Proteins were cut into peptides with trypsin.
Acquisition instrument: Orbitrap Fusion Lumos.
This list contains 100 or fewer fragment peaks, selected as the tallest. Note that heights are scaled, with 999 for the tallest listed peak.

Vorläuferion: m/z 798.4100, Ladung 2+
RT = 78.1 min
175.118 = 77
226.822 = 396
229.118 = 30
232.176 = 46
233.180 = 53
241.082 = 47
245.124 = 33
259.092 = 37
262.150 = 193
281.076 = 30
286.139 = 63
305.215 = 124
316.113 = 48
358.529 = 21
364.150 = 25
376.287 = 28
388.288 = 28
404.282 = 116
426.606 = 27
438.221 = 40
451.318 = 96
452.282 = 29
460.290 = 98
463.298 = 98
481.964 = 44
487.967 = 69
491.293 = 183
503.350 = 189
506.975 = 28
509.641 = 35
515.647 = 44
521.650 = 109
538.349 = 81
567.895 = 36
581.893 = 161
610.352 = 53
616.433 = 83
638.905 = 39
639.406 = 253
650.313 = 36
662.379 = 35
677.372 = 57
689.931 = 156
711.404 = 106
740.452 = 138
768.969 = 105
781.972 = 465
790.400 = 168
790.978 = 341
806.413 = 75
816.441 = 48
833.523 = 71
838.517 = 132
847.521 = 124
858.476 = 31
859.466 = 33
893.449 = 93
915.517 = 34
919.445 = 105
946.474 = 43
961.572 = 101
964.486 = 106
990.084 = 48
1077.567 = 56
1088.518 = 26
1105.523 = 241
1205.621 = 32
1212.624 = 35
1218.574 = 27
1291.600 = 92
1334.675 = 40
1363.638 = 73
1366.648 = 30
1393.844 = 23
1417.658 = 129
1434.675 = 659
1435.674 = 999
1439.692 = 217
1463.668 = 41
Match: (tmtpro)-WWESALQESR (confidence 99%)
Mods: a TMTpro tag on the N-terminus | Formula: C66[13C]7H107N17[15N]2O21 | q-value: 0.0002 | Order not shown by the fragments: none
Marked peaks: 175.118 = y1; 262.150 = y2; 790.400 = y7; 919.445 = y8; 1105.523 = y9; 491.293 = b1; 677.372 = b2; 806.413 = b3; 893.449 = b4; 964.486 = b5; 1077.567 = b6; 1205.621 = b7; 1334.675 = b8; 245.124 = y2-NH3; 946.474 = b5-H2O; 463.298 = a1; 305.215 = tag ion